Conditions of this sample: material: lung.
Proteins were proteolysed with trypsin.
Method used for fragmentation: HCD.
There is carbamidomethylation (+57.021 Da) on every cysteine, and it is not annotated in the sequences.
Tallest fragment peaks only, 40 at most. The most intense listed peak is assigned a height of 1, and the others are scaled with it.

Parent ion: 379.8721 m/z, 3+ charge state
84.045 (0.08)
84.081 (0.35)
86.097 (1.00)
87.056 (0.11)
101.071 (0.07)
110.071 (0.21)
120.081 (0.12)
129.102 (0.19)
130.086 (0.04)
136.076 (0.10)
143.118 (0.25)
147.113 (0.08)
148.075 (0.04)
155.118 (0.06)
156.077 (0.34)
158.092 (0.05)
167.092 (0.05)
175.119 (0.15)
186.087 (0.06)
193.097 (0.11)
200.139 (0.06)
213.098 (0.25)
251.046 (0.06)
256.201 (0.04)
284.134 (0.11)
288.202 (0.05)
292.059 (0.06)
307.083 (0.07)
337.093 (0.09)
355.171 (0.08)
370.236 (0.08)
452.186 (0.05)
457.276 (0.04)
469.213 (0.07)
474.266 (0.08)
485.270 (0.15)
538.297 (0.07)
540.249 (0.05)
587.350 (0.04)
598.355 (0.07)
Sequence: KVADALANAAGH
Match confidence: firm, 99%
Formula: C48H80N16O16
Calculated monoisotopic mass: 1136.5938 Da
Mass error: +0.6 ppm
Cleavages seen: 7 of 11
Termini: one end was not made by the enzyme
Order taken from the database: K1-A5
Peaks accounted for: 84.081 -> immonium K-NH3; 86.097 -> immonium L/I; 87.056 -> immonium N; 110.071 -> immonium H; 156.077 -> y(1); 158.092 -> int AN-CO; 186.087 -> int AN; 213.098 -> y(2); 284.134 -> y(3); 355.171 -> y(4); 452.186 -> y(5)-NH3; 457.276 -> a(5); 469.213 -> y(5); 485.270 -> b(5); 540.249 -> y(6); 598.355 -> b(6)